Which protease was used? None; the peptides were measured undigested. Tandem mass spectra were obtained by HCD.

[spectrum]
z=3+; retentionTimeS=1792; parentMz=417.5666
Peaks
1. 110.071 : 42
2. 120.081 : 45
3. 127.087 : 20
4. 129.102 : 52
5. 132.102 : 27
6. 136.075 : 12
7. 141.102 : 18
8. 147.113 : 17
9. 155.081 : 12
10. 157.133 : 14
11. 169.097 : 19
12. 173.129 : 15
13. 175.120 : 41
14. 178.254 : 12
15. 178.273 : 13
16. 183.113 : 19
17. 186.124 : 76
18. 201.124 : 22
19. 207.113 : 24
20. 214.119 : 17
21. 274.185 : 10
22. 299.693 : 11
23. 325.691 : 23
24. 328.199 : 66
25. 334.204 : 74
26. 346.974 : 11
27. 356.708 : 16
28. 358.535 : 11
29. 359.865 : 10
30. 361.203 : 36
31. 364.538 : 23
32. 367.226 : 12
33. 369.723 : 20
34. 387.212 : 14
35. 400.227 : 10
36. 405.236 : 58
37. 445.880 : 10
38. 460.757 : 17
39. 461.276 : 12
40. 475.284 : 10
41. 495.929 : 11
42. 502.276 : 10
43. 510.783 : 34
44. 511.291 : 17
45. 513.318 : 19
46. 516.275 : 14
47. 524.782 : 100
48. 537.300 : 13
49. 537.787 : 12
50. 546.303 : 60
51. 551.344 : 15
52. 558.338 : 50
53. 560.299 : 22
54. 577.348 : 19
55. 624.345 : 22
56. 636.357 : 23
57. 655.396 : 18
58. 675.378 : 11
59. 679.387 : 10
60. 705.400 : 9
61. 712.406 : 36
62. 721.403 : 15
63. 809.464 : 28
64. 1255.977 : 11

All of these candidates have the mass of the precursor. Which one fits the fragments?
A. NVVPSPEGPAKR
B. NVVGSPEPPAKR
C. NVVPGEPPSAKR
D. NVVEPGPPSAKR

D
Matches (b and y ions) = 2 for A, 2 for B, 6 for C and 10 for D.

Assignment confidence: 0.99
Marked peaks: 175.120 is y1, 186.124 is a2, 214.119 is b2, 328.199 is y6(2+), 356.708 is y7(2+), 405.236 is y8(2+), 460.757 is y9-H2O(2+), 461.276 is y4, 510.783 is y10-NH3(2+), 558.338 is y5, 655.396 is y6, 712.406 is y7, 809.464 is y8